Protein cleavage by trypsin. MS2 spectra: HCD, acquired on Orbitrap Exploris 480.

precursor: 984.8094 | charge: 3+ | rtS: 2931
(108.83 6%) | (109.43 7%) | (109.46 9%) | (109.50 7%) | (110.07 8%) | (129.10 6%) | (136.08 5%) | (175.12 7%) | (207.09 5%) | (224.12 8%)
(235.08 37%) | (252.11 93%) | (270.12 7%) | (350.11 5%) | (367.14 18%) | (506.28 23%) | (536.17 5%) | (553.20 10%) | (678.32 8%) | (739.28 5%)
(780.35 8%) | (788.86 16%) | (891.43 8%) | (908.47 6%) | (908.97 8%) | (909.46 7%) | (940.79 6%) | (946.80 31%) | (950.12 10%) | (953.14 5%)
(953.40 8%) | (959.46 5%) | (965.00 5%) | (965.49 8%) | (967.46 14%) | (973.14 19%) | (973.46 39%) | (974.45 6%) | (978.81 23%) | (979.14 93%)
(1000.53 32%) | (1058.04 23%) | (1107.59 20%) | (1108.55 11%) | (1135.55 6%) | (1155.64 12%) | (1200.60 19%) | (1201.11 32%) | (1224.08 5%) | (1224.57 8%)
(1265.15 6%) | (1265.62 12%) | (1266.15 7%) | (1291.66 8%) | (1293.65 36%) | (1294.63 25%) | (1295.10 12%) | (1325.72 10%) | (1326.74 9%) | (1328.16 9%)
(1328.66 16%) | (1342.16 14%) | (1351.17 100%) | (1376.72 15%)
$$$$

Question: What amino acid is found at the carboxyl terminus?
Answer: Arginine, symbol R.

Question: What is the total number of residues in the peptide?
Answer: Peptide length = 26 residues.

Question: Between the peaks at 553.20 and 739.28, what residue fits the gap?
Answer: Measured gap 186.08 versus residue mass 186.08: a match to tryptophan (W).

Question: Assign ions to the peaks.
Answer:
175.12  y1
506.28  y4
678.32  y6
891.43  y8
1135.55  y10
1376.72  y12
908.47  y16²⁺
965.00  y17²⁺
1000.53  y18²⁺
1058.04  y19²⁺
1107.59  y20²⁺
1200.60  y21²⁺
1265.15  y22²⁺
1293.65  y23²⁺
1351.17  y24²⁺
946.80  y25³⁺
252.11  b2
367.14  b3
553.20  b5
739.28  b6
788.86  b14²⁺
1224.08  b22²⁺
1342.16  y24-H2O²⁺
235.08  b2-NH3
350.11  b3-NH3
536.17  b5-NH3
780.35  b14-NH3²⁺
224.12  a2
978.81  p-H2O³⁺
979.14  p-NH3³⁺
110.07  imm(H)
908.97  y16²⁺ 13C
1201.11  y21²⁺ 13C

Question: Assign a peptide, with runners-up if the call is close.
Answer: NHN[Deamidated]GEWVDAIARPDQLMINVGDMLSR (firm, 99%)